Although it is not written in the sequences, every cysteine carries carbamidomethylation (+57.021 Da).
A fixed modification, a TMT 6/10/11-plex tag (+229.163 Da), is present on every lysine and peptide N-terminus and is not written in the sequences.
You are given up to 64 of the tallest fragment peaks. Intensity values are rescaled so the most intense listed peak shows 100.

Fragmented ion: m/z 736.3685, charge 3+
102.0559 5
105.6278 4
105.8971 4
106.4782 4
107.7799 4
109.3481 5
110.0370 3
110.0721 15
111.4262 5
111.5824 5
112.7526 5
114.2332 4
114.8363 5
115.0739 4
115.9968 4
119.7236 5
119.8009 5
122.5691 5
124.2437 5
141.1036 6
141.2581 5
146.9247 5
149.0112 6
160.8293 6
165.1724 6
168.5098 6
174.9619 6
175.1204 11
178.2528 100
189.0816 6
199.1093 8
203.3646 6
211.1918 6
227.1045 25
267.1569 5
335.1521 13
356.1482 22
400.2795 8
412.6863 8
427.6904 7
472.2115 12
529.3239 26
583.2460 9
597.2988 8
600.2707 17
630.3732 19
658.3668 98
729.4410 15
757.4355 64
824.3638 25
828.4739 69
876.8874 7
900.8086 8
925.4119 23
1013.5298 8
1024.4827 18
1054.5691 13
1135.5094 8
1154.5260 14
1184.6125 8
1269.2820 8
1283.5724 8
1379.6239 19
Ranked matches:
  GLEEVAPEEVTSHQHCR 99%
Modified residues: only the fixed ones
Calculated monoisotopic mass: 2206.0640 Da
Protein match: Methyl-accepting chemotaxis sensory transducer (Dhaf_4430, B8FVN3)
Residues: 547-563
Species: Desulfitobacterium hafniense
Precursor neutral mass: 2206.084 Da
Stretches of unproven order: G1-L2, P7-E8, S12-H13
Explained peaks: 658.3668 b4, 828.4739 b6, 757.4355 b5, 529.3239 b3, 824.3638 y6, 227.1045 int. PE, 925.4119 y7, 356.1482 int. PEE, 630.3732 a4, 1379.6239 y11, 1024.4827 y8, 600.2707 y4, 110.0721 immonium H, 729.4410 a5, 1054.5691 b8, 335.1521 y2, 472.2115 y3, 175.1204 y1, 583.2460 y4-NH3, 400.2795 b2, 1135.5094 y9-H2O, 199.1093 int. PE-CO, 412.6863 y6++, 102.0559 immonium E

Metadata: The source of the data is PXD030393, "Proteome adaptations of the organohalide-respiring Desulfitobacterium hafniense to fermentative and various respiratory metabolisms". organism=Desulfitobacterium hafniense DCB-2. Sample conditions: strain: DCB-2; material: cells; extract: OFF-Gel peptide fraction; fraction: 03. The sample was digested using trypsin. Spectra were acquired by HCD fragmentation; the instrument was Orbitrap Fusion Lumos.